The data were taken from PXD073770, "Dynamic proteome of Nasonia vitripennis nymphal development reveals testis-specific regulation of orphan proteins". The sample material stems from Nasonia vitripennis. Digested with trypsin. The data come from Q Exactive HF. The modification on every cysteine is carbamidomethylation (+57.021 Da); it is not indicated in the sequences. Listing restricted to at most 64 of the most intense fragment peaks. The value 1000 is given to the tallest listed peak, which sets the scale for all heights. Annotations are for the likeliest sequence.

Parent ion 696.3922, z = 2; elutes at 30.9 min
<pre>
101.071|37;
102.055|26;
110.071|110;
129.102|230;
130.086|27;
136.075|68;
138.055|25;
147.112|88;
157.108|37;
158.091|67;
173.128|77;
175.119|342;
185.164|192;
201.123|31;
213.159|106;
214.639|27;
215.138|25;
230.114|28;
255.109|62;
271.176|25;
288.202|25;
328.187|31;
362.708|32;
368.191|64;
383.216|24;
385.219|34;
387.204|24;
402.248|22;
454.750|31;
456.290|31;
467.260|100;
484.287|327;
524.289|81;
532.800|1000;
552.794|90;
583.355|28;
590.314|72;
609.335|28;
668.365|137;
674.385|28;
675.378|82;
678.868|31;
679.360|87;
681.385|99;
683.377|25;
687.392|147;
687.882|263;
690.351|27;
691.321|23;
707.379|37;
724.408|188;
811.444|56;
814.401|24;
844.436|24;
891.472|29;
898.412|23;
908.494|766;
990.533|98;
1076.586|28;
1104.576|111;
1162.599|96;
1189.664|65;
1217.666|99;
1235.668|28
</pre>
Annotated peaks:
175.12  y(1) +R
288.20  y(2) +L
402.25  y(3) +N
724.41  y(6) +PPQ
362.71  y(6)(2+)
811.44  y(7) +S
908.49  y(8) +P
454.75  y(8)(2+)
532.80  y(9)(2+) +R
590.31  y(10)(2+) +D
213.16  b(2) +VL
328.19  b(3) +D
484.29  b(4) +R
668.37  b(6) +PS
383.22  b(7)(2+) +P
990.53  b(9) +PQ
1104.58  b(10) +N
552.79  b(10)(2+)
1217.67  b(11) +L
609.34  b(11)(2+)
157.11  y(1)-18
158.09  y(1)-17
271.18  y(2)-17
385.22  y(3)-17
707.38  y(6)-17
891.47  y(8)-17
524.29  y(9)-17(2+)
1162.60  y(10)-17
467.26  b(4)-17
185.16  a(2)
456.29  a(4)
1076.59  a(10)
1189.66  a(11)
687.88  precursor-17(2+)
101.07  immonium Q
Suggested sequence: VLDRPSPPQNLR, 99%
Molecular formula: C60H102N20O18 | Calculated monoisotopic mass: 1390.7681 Da | Error: +1.3 ppm | Bonds covered: 9 of 11 | Order taken from the database: V1-L2, P8-Q9